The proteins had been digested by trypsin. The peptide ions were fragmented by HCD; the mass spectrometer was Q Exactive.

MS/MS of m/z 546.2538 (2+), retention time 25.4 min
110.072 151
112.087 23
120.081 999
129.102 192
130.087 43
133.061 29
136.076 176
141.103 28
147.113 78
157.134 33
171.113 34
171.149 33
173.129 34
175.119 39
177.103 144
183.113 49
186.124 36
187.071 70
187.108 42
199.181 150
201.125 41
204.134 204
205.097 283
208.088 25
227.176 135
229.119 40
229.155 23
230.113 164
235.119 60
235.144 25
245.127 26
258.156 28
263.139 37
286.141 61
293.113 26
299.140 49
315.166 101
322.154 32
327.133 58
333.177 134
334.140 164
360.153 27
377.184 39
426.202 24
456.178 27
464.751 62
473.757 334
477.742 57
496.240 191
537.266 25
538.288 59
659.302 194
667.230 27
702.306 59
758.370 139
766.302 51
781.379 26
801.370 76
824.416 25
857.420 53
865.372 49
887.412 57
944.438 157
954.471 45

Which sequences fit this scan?
FGEVYYEGK
Confidence: 99%

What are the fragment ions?
* 120.081 = immonium F
* 129.102 = y1-H2O
* 130.087 = y1-NH3
* 136.076 = immonium Y
* 147.113 = y1
* 177.103 = a2
* 186.124 = y2-H2O
* 187.071 = internal-GE
* 187.108 = y2-NH3
* 201.125 = internal-EV-CO
* 204.134 = y2
* 205.097 = b2
* 229.119 = internal-EV
* 235.144 = internal-VY-CO
* 263.139 = internal-VY
* 286.141 = internal-GEV
* 293.113 = internal-YE
* 299.140 = internal-YY-CO
* 315.166 = y3-H2O
* 327.133 = internal-YY
* 333.177 = y3
* 334.140 = b3
* 426.202 = internal-VYY
* 456.178 = internal-YYE
* 496.240 = y4
* 659.302 = y5
* 758.370 = y6
* 887.412 = y7
* 944.438 = y8

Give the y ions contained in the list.
y1, y2, y3, y4, y5, y6, y7 and y8.

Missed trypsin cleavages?
There are none.

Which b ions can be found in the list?
b2 and b3.

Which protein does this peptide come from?
PSP proline-rich domain-containing protein (BJF96_g6242, A0AA44WGS5), residues 265 to 273; number of other genes with the same peptide: 1.